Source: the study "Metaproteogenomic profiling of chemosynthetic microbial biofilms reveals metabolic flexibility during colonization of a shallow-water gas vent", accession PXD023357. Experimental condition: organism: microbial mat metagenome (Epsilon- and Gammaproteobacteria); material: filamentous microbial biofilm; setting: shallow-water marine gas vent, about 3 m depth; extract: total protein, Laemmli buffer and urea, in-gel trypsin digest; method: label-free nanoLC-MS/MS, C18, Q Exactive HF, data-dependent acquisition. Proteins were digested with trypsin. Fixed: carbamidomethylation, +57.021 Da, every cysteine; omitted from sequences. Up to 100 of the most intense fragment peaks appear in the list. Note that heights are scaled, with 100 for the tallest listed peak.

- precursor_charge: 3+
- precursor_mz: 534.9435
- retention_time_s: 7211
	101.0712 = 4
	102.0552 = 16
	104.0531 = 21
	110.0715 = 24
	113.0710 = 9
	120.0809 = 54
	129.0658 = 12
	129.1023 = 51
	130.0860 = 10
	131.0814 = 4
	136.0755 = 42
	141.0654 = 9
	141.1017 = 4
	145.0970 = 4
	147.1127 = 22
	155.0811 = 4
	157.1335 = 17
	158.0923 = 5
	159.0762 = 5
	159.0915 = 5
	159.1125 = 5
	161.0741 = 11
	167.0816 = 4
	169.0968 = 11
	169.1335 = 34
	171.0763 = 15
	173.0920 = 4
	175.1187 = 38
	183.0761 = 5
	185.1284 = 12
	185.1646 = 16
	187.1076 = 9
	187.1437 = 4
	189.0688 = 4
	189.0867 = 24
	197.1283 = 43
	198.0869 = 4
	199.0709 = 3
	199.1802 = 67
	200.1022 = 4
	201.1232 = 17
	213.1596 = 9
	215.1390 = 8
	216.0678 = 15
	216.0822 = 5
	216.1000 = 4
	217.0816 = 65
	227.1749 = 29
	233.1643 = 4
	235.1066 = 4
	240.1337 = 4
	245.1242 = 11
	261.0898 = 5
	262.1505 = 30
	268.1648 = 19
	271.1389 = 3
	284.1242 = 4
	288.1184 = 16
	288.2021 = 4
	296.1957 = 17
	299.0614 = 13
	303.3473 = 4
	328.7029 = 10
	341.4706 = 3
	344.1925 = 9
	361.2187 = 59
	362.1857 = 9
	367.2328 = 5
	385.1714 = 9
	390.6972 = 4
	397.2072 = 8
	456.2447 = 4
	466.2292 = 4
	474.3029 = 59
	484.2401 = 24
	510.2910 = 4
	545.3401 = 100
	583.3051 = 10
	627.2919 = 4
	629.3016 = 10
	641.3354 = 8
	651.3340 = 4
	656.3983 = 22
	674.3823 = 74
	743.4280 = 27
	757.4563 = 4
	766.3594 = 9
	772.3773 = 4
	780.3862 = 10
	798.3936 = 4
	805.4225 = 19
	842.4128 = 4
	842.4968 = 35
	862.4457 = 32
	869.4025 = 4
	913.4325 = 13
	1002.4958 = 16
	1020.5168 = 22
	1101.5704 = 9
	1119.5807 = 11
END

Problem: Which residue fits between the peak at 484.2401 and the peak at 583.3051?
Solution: A residue mass of 99.0684, that of valine (V), matches the observed gap of 99.0650.

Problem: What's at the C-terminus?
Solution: R = arginine.

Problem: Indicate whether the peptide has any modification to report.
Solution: No.

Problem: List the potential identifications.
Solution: TDAPVVGTGMEAIVSR (0.99)

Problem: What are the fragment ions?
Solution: immonium E 102.0552, immonium M 104.0531, internal GT-CO 131.0814, internal GT-H2O 141.0654, internal AP-CO 141.1017, internal AI-CO 157.1335, y1-NH3 158.0923, internal GT 159.0762, internal VS-CO 159.1125, internal GM-CO 161.0741, internal AP 169.0968, internal PV-CO 169.1335, y1 175.1187, internal AI 185.1284, internal IV-CO 185.1646, internal VS 187.1076, internal GM 189.0688, a2 189.0867, internal PV 197.1283, b2-H2O 199.0709, internal IV 213.1596, b2 217.0816, y2-NH3 245.1242, internal ME 261.0898, y2 262.1505, internal APV 268.1648, internal DAP 284.1242, b3 288.1184, internal PVV 296.1957, y3-NH3 344.1925, y3 361.2187, internal APVV 367.2328, b4 385.1714, a5 456.2447, b5-H2O 466.2292, y4 474.3029, b5 484.2401, y5 545.3401, b6 583.3051, y6 674.3823, b9-H2O 780.3862, b9 798.3936, y7 805.4225, y8 862.4457, y10-H2O 1002.4958, y10 1020.5168, y11-H2O 1101.5704, y11 1119.5807

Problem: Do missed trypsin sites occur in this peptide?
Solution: It has none.